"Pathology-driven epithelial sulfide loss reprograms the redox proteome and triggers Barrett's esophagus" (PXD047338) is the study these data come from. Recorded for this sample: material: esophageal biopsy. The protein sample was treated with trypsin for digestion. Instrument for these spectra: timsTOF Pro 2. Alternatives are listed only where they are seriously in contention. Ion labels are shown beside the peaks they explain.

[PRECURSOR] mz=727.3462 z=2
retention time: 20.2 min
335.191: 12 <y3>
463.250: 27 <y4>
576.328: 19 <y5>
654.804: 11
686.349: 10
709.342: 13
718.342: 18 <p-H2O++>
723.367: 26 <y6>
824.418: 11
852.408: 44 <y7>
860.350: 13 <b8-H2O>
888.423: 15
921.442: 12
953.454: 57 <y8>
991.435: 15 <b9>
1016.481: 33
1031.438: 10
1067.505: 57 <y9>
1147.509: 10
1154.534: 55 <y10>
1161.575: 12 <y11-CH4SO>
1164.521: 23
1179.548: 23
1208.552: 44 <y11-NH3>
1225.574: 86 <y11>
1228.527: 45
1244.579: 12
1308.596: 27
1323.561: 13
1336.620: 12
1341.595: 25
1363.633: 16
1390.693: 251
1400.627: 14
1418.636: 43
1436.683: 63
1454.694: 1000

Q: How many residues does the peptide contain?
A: The peptide has 13 residues.

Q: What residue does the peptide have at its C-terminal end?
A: K = lysine.

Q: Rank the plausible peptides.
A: EVASNTEM[+15.9949]IQTSK
Certainty: very high, 99%
Likely also present: ILNEM[+15.9949]RDQYEK, 2+, precursor 727.85. Ions: b7 888.423, b8 1016.481, b9 1179.548, y9 1228.527